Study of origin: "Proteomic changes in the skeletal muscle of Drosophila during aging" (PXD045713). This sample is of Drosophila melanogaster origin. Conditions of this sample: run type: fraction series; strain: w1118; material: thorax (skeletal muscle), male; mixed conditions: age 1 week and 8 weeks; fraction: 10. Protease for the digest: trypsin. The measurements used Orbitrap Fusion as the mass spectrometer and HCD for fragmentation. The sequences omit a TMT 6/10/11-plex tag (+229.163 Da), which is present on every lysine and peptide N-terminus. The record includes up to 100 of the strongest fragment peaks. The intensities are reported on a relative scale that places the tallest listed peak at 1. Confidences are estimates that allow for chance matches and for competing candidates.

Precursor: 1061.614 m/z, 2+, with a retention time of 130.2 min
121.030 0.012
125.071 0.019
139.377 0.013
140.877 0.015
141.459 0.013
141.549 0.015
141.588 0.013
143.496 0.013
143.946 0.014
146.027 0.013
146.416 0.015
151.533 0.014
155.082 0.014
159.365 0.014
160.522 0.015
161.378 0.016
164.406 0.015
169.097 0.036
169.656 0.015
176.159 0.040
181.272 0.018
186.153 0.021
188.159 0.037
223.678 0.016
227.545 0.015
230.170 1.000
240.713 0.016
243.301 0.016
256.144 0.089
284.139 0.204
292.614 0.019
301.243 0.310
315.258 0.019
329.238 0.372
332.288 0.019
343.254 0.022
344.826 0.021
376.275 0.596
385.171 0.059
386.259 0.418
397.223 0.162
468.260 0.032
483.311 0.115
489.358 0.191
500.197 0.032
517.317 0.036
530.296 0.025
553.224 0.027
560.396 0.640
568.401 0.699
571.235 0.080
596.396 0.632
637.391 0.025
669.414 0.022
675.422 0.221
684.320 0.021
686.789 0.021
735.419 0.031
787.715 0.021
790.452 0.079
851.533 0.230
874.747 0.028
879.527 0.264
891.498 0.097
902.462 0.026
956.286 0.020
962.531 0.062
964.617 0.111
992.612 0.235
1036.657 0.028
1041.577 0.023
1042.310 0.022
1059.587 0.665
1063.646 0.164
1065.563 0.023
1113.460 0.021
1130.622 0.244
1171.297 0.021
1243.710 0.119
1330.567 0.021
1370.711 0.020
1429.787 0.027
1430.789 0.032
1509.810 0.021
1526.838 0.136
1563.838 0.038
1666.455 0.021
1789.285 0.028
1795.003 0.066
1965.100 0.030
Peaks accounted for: 376.28 (y1), 489.36 (y2), 560.40 (y3), 675.42 (y4), 790.45 (y5), 891.50 (y6), 962.53 (y7), 1059.59 (y8), 530.30 (y8++), 1130.62 (y9), 1243.71 (y10), 1429.79 (y11), 1526.84 (y12), 329.24 (b1), 386.26 (b2), 483.31 (b3), 596.40 (b4), 879.53 (b6), 992.61 (b7), 1063.65 (b8), 1041.58 (y8-H2O), 1509.81 (y12-NH3), 301.24 (a1), 568.40 (a4), 851.53 (a6), 964.62 (a7), 155.08 (int(GP)), 169.10 (int(AP)), 256.14 (int(PW-CO)), 284.14 (int(PW)), 385.17 (int(PATD)), 397.22 (int(LPW)), 468.26 (int(PWLA)), 500.20 (int(PATDD)), 571.24 (int(PATDDA)), 230.17 (tag ion), 1430.79 (y11 iso1)
Proposed sequence: VGPLPWLAPATDDAIK
Certainty: 90%
Theoretical neutral mass: 2121.2240 Da | Intensity explained: 88% | Cleavages seen: 15 of 15 | Protein match: Ferrochelatase, mitochondrial (FeCh, Q9V9S8) | Protein positions: 265-280